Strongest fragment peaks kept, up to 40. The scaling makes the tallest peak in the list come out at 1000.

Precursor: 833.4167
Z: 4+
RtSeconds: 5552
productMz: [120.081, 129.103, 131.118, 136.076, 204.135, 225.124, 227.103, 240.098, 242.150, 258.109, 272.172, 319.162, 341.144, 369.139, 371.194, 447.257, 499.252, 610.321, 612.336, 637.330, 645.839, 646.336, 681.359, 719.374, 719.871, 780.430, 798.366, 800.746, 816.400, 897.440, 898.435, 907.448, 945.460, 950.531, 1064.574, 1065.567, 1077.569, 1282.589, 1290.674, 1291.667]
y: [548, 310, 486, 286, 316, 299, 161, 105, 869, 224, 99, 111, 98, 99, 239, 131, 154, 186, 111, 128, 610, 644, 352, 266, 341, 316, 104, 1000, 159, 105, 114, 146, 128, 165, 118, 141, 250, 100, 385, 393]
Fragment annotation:
204.14 y2+ +GK
319.16 y3+ +D
447.26 y4+ +K
610.32 y5+ +Y
681.36 y6+ +A
780.43 y7+ +V
950.53 y9+ +GL
1064.57 y10+ +N
1290.67 y12+ +PE
645.84 y12++
719.37 y13++ +F
242.15 b2+ +LQ
371.19 b3+ +E
499.25 b4+ +Q
612.34 b5+ +L
898.44 b8+ +GND
816.40 b14++
129.10 y1-H2O+
637.33 y12-NH3++
225.12 b2-NH3+
227.10 internal PE
240.10 internal QE-H2O
258.11 internal QE
341.14 internal PEN
120.08 immonium F
136.08 immonium Y
646.34 y12++ isotope
719.87 y13++ isotope
1291.67 y12+ isotope
Call: LQEQLGNDVVEKYDYVFPENGLVAYKDGK
Probability correct: 0.99
Formula: C151H228N36O49
Precursor mass error: -2.4 ppm
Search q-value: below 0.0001
Taxon: Mus musculus
Order not shown by the fragments: L1-Q2, G6-D8, V9-D14, Y15-V16, P18-E19, G21-L22, G28-K29

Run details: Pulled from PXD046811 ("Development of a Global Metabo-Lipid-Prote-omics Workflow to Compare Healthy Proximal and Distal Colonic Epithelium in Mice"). Sample from Mus musculus. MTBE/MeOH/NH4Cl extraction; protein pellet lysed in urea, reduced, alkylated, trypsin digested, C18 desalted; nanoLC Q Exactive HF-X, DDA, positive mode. The sample: genotype: wild type; health: healthy. Proteins were proteolysed with trypsin. Fragmentation by HCD; spectra measured on Q Exactive HF-X.